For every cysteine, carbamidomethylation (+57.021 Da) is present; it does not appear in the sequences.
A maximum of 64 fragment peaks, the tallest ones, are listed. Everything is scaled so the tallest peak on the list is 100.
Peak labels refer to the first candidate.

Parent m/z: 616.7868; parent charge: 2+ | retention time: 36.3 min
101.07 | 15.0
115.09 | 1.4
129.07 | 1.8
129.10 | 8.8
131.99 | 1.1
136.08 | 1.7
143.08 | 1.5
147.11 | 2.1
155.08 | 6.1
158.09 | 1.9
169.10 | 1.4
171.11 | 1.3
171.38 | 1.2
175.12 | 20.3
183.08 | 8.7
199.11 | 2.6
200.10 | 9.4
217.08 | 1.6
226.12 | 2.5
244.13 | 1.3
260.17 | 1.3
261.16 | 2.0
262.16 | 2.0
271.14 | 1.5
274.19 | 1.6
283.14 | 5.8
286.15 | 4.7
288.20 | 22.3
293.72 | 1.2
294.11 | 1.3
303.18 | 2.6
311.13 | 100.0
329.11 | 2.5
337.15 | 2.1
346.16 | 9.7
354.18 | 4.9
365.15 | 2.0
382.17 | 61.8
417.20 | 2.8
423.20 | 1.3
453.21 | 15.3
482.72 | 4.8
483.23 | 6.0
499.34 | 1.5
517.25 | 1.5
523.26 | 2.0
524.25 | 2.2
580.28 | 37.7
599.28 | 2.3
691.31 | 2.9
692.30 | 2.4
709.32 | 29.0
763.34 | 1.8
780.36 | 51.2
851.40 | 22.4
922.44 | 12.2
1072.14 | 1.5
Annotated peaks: 101.07 Imm-Q, 115.09 int(AA-CO), 136.08 Imm-Y, 143.08 int(AA), 155.08 a2+, 158.09 y1-NH3+, 175.12 y1+, 183.08 b2+, 200.10 int(AQ), 271.14 int(AQA), 283.14 a3+, 286.15 y2-NH3+, 294.11 b3-NH3+, 303.18 y2+, 311.13 b3+, 346.16 y6-H2O++, 354.18 a4+, 365.15 b4-NH3+, 382.17 b4+, 417.20 y8-H2O++, 453.21 b5+, 523.26 y4+, 524.25 b6+, 580.28 y5+, 691.31 y6-H2O+, 692.30 b8-H2O+, 709.32 y6+, 763.34 y7-NH3+, 780.36 y7+, 851.40 y8+, 922.44 y9+
Proposed peptides:
  [Gln->pyro-Glu]-QAQAAAEGGYQR, secure
Modifications: cyclisation to pyroglutamate on the N-terminus
Formula: C51H77N17O19
Share of listed intensity explained: 85%

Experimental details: The sample derives from Homo sapiens. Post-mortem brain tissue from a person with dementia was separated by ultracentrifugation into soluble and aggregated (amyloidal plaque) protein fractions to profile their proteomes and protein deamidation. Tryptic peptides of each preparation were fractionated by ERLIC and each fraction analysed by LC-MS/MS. Digestion: trypsin. Precursors were fragmented using HCD.